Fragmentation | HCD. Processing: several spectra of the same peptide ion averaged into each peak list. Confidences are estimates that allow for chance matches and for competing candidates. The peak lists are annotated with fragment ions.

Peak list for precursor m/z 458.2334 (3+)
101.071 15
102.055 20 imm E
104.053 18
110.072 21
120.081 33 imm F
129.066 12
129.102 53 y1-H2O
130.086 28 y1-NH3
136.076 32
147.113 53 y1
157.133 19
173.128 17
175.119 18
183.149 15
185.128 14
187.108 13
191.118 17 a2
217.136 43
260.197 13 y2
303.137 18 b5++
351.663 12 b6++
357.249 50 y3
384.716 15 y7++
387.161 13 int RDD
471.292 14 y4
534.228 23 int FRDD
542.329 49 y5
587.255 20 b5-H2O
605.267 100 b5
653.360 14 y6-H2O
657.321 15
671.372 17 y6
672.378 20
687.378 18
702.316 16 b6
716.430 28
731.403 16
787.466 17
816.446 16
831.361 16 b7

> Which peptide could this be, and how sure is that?
AFRDDPEANPLK [99%]

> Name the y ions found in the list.
y1, y2, y3, y4, y5, y6 and y7.

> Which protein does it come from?
Putative dimethyl sulfoxide reductase chain YnfE (ynfE, P77374), residues 625 to 636.